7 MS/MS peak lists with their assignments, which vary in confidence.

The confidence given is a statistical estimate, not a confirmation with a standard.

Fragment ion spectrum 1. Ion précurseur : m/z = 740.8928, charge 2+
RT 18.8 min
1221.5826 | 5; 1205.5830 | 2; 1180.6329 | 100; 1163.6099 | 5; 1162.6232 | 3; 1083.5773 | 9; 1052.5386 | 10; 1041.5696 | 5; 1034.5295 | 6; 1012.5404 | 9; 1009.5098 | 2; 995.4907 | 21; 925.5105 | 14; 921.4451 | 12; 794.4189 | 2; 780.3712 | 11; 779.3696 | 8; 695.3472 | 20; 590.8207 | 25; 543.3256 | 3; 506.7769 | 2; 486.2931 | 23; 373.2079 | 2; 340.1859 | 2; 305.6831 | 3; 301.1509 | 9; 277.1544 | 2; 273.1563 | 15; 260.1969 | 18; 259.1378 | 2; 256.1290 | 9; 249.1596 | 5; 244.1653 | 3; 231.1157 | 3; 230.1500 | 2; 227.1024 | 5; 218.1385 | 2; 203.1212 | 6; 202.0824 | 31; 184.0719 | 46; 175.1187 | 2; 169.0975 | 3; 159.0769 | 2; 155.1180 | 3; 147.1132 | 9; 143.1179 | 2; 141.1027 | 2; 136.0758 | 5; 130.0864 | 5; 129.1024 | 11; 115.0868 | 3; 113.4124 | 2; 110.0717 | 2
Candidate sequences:
  [Carbamyl]-SAVPASPARDPELK (very likely, 90%)
Marked peaks:
147.1132 → y1
260.1969 → y2
486.2931 → y4
925.5105 → y8
1012.5404 → y9
506.7769 → y9++
1083.5773 → y10
1180.6329 → y11
590.8207 → y11++
202.0824 → b2
301.1509 → b3
995.4907 → b10
1221.5826 → b12
129.1024 → y1-H2O
130.0864 → y1-NH3
1162.6232 → y11-H2O
1163.6099 → y11-NH3
184.0719 → b2-H2O
273.1563 → a3
141.1027 → internal PA-CO
159.0769 → internal AS
169.0975 → internal PA
227.1024 → internal PE
256.1290 → internal PAS
340.1859 → internal PEL

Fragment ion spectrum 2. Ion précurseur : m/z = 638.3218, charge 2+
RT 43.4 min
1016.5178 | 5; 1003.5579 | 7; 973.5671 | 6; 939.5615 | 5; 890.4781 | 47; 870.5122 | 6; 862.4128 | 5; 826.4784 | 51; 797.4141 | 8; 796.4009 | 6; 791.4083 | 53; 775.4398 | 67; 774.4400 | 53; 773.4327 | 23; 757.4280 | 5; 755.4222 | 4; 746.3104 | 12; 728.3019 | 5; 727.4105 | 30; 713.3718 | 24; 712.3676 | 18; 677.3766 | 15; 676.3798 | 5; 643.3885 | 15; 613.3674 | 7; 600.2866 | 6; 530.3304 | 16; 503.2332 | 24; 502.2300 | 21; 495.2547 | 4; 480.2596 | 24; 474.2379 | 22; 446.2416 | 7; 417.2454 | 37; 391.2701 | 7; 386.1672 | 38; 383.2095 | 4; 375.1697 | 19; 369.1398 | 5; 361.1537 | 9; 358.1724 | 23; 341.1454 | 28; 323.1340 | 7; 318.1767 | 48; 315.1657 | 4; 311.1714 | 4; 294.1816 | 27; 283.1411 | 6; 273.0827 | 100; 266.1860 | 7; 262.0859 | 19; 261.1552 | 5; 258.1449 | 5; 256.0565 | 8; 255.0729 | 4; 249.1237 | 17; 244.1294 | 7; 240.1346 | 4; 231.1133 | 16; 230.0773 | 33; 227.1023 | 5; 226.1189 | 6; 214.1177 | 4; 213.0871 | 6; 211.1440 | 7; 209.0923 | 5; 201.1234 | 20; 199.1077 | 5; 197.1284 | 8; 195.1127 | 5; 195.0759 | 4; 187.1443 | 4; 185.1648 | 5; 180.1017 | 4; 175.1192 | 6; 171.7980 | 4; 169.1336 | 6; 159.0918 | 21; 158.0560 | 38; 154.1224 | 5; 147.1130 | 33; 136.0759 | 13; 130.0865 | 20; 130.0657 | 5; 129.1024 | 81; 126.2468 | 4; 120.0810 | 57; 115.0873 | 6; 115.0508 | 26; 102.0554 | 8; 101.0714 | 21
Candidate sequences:
  [Carbamyl]-NDIVNM[Oxidation]LVGNK (very likely, 85%)
Marked peaks:
147.1130 → y1
261.1552 → y2
318.1767 → y3
417.2454 → y4
530.3304 → y5
791.4083 → y7
890.4781 → y8
1003.5579 → y9
158.0560 → b1
273.0827 → b2
386.1672 → b3
746.3104 → b6
129.1024 → y1-H2O
130.0865 → y1-NH3
244.1294 → y2-NH3
613.3674 → y6-CH4SO
727.4105 → y7-CH4SO
826.4784 → y8-CH4SO
939.5615 → y9-CH4SO
255.0729 → b2-H2O
256.0565 → b2-NH3
369.1398 → b3-NH3
728.3019 → b6-H2O
358.1724 → a3
361.1537 → internal VNM[Oxidation]
375.1697 → internal NM[Oxidation]L
474.2379 → internal IVNM[Oxidation]

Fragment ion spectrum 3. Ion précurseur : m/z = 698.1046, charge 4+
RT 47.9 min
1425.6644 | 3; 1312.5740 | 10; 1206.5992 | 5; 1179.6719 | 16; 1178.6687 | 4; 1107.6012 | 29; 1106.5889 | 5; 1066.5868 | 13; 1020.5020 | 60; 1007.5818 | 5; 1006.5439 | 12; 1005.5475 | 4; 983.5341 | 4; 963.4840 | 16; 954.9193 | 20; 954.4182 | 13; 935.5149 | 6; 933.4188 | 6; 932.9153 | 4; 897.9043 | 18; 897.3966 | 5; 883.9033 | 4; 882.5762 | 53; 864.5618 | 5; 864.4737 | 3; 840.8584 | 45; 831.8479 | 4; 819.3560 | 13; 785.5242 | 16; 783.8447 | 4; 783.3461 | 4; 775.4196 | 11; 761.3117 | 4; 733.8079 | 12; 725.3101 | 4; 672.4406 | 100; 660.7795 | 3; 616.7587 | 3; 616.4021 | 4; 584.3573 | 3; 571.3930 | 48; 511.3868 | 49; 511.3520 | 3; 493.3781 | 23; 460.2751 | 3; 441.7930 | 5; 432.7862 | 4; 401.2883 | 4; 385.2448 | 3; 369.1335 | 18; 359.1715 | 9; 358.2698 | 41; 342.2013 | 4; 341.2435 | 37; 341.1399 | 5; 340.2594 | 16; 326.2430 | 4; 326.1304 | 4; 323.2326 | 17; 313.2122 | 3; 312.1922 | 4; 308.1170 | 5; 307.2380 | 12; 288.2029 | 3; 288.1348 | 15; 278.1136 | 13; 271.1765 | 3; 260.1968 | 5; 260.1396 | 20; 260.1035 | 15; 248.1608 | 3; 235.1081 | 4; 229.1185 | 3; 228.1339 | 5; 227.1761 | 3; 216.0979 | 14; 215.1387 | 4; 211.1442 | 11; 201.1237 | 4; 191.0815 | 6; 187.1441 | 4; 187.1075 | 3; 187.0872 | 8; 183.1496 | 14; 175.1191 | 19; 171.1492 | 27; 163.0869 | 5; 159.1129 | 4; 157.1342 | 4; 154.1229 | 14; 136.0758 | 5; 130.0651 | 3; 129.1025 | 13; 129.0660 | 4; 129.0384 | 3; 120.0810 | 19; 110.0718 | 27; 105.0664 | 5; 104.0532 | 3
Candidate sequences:
  [Carbamyl]-GMHPNKEEHESFVDINPLTGIILR (long shot, 30%)
Marked peaks:
175.1191 → y1
288.2029 → y2
401.2883 → y3
571.3930 → y5
672.4406 → y6
785.5242 → y7
882.5762 → y8
441.7930 → y8++
775.4196 → y20+++
369.1335 → b3
616.7587 → b10++
733.8079 → b12++
783.3461 → b13++
840.8584 → b14++
897.3966 → b15++
954.4182 → b16++
271.1765 → y2-NH3
864.5618 → y8-H2O
432.7862 → y8-H2O++
819.3560 → b7-H2O
831.8479 → b14-H2O++
341.1399 → a3
312.1922 → internal PLT
340.2594 → internal IIL
385.2448 → internal LTGI
104.0532 → immonium M
110.0718 → immonium H
120.0810 → immonium F
783.8447 → b13++ M+1
954.9193 → b16++ M+1

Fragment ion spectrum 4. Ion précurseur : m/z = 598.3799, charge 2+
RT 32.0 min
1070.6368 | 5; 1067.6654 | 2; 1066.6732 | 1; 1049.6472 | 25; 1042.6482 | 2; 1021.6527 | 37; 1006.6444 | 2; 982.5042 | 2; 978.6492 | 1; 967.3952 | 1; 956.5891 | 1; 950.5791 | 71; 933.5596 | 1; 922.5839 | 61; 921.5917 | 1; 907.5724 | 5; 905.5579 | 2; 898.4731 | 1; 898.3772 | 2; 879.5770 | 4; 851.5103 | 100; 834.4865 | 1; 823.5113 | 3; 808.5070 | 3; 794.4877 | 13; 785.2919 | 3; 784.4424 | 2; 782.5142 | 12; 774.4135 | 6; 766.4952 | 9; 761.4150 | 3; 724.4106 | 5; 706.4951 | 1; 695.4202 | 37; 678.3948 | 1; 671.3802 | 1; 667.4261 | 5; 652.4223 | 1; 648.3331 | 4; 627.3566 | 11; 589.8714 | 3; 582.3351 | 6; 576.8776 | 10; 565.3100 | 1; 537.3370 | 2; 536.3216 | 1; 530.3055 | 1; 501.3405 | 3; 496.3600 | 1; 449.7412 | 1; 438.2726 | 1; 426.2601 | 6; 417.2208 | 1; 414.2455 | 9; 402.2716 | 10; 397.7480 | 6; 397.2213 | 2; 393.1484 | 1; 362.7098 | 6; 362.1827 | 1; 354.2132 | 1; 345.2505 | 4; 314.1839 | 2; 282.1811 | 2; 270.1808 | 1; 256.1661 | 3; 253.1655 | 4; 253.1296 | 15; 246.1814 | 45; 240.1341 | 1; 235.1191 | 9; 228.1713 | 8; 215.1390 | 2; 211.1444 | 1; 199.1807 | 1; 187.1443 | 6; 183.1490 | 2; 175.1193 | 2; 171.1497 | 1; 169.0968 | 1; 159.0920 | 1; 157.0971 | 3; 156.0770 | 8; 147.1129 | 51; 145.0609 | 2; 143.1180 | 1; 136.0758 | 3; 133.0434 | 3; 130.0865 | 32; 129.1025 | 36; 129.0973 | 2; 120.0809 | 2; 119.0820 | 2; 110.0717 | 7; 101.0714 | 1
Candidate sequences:
  [Carbamyl]-TLRPALVGVVK (likely, 80%)
Marked peaks:
147.1129 → y1
246.1814 → y2
345.2505 → y3
402.2716 → y4
501.3405 → y5
782.5142 → y8
145.0609 → b1
414.2455 → b3
582.3351 → b5
695.4202 → b6
794.4877 → b7
397.7480 → b7++
851.5103 → b8
426.2601 → b8++
950.5791 → b9
1049.6472 → b10
129.1025 → y1-H2O
130.0865 → y1-NH3
228.1713 → y2-H2O
921.5917 → y9-NH3
240.1341 → b2-H2O
397.2213 → b3-NH3
565.3100 → b5-NH3
678.3948 → b6-NH3
834.4865 → b8-NH3
933.5596 → b9-NH3
667.4261 → a6
766.4952 → a7
823.5113 → a8
922.5839 → a9
1021.6527 → a10
589.8714 → prec-NH3++
157.0971 → internal VG
169.0968 → internal PA
256.1661 → internal VGV
270.1808 → internal LVG
282.1811 → internal PAL
438.2726 → internal PALVG
537.3370 → internal PALVGV

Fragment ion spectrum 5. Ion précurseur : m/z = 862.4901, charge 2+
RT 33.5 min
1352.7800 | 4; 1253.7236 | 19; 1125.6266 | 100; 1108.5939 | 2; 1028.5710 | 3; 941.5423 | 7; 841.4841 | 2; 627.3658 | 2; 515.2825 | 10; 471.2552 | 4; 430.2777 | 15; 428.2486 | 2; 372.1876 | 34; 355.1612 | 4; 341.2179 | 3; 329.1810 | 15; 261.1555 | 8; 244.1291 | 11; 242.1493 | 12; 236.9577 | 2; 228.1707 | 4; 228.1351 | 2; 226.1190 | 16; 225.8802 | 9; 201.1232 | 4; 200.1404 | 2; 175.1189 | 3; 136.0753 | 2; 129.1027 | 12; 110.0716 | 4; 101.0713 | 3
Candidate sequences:
  [Carbamyl]-SLQVKPSPVLSDGVVR (very likely, 85%)
Marked peaks:
175.1189 → y1
430.2777 → y4
941.5423 → y9
1028.5710 → y10
1125.6266 → y11
1253.7236 → y12
627.3658 → y12++
1352.7800 → y13
244.1291 → b2
372.1876 → b3
471.2552 → b4
1108.5939 → y11-NH3
226.1190 → b2-H2O
355.1612 → b3-NH3
200.1404 → internal QV-CO
201.1232 → internal LS
228.1351 → internal QV
228.1707 → internal VK
242.1493 → internal LQ
341.2179 → internal LQV
101.0713 → immonium Q

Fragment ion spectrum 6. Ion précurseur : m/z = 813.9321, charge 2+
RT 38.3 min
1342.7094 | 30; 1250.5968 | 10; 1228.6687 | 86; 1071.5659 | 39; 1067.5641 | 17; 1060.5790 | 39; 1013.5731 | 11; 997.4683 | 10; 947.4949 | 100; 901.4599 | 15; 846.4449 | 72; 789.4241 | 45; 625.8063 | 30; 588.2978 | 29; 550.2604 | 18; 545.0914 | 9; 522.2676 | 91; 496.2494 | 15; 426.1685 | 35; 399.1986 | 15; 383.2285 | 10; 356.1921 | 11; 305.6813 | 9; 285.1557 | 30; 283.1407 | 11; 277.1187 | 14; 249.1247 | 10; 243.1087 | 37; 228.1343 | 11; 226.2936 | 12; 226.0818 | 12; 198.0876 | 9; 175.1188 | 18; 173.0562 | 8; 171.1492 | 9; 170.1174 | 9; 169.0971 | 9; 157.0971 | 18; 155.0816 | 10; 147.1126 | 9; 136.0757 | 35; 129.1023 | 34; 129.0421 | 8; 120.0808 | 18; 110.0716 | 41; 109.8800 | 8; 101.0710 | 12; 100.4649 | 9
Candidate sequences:
  [Carbamyl]-LQNPAITGPAVPYSR (very likely, 90%)
Marked peaks:
175.1188 → y1
522.2676 → y4
789.4241 → y7
846.4449 → y8
947.4949 → y9
1060.5790 → y10
1228.6687 → y12
1342.7094 → y13
157.0971 → b1
285.1557 → b2
399.1986 → b3
496.2494 → b4
550.2604 → b5-NH3
129.1023 → a1
155.0816 → internal GP
169.0971 → internal PA
243.1087 → internal QN
283.1407 → internal NPA
383.2285 → internal PAIT
101.0710 → immonium Q
136.0757 → immonium Y

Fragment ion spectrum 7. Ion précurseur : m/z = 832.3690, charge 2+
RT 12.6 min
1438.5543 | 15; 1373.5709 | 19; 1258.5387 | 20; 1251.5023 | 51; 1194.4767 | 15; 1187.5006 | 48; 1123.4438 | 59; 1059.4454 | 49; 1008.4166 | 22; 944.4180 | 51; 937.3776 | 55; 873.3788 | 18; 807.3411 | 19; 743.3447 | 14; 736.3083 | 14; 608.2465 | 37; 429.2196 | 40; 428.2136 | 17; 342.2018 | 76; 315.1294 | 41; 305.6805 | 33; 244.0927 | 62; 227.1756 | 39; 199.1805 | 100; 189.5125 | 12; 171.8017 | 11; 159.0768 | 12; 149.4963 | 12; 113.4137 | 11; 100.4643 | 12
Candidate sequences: unidentified

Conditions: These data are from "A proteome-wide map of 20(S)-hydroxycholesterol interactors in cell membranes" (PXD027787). Species of origin: Mus musculus. Recorded for this sample: strain: NIH3T3; material: cell lysate; extract: biotinylated 20(S)-hydroxycholesterol probe pulldown. The enzyme used for digestion was trypsin. Fragmentation method: HCD.